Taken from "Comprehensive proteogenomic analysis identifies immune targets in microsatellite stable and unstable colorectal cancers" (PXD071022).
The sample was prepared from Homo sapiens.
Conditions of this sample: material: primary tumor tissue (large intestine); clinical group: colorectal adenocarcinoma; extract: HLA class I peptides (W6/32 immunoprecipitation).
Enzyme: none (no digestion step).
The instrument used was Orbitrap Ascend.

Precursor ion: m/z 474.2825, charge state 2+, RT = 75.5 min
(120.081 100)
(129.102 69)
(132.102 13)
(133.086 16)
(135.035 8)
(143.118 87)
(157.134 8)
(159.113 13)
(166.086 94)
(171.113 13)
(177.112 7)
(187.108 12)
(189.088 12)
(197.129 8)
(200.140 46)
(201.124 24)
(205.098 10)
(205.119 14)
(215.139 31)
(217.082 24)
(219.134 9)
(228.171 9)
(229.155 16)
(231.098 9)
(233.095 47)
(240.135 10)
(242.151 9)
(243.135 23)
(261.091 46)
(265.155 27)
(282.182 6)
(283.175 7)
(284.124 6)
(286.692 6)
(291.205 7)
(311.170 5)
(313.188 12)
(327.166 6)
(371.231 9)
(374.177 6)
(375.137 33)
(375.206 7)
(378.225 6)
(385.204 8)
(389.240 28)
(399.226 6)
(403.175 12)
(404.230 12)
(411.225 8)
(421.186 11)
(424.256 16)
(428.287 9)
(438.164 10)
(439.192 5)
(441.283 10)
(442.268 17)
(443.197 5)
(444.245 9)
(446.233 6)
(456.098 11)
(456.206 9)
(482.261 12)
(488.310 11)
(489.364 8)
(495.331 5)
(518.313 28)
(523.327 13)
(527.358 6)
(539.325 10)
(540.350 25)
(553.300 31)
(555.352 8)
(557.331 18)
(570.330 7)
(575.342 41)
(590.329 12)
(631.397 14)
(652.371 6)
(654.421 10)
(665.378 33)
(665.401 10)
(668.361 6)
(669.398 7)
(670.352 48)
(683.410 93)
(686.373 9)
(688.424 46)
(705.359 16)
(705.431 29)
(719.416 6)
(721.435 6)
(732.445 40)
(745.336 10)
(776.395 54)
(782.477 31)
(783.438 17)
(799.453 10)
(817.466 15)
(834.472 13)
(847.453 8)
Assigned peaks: 166.086 y1 +F; 265.155 y2 +V; 705.431 y6; 834.472 y7 +E; 243.135 b2 +LE; 371.231 b3 +K; 442.268 b4 +A; 555.352 b5 +L; 683.410 b6 +Q; 782.477 b7 +V; 375.206 y3-H2O; 424.256 b4-H2O; 665.401 b6-H2O; 215.139 a2; 527.358 a5; 313.188 internal ALQ; 441.283 internal KALQ; 120.081 Imm-F
Sequences that fit: {"LEKALQVF": 0.99}
Formula: C45H74N10O12
Mass error: +1.8 ppm
Share of listed intensity explained: 28%
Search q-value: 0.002
Source protein: Indoleamine 2,3-dioxygenase 1 (IDO1, P14902)
Residues: 207-214
Organism: Homo sapiens
Order not fixed by the main ion series: none
Likely also present: GIADSVAKW, 2+, precursor 473.75. Ions: 171.113 b2; 205.098 y1; 242.151 b3; 404.230 y3; 590.329 y5; 705.359 y6; 776.395 y7